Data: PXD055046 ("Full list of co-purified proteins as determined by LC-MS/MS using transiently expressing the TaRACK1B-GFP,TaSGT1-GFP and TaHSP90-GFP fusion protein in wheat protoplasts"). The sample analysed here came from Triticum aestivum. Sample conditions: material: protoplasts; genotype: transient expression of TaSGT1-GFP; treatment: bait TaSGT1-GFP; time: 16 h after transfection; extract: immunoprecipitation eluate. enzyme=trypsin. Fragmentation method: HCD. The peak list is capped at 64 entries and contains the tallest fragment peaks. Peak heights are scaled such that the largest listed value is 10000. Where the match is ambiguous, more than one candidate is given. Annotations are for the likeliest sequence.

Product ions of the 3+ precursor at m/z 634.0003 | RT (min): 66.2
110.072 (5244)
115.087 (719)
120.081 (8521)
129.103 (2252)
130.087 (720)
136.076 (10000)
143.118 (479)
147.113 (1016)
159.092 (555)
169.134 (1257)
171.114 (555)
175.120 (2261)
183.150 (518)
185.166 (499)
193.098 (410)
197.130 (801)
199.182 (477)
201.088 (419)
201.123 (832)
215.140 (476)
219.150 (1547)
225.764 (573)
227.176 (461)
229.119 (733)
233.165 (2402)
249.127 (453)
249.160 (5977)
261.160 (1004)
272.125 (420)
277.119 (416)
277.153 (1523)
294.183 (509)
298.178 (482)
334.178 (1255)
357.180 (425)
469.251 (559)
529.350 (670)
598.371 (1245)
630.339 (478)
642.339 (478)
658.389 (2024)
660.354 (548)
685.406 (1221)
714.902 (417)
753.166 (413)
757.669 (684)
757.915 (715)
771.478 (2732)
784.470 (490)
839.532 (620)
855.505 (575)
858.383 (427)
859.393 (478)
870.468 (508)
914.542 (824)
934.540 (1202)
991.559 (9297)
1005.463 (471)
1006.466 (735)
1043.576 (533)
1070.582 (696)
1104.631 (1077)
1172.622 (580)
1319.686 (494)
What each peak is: 175.120 = y1; 598.371 = y6; 685.406 = y7; 784.470 = y8; 855.505 = y9; 870.468 = y17-H2O^2+; 115.087 = a2
Candidate sequences:
  AASLDLDEVMAVSPVGLGR	90%
Modifications: none; Error: +1.0 ppm; Share of listed intensity explained: 8%; Bond coverage: 5 of 18; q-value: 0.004
Probable second peptide in the scan: YLGYLEQLLR, charge 2, m/z 634.36; its peaks: 277.153 = b2; 334.178 = b3; 529.350 = y4; 658.389 = y5; 771.478 = y6; 934.540 = y7; 991.559 = y8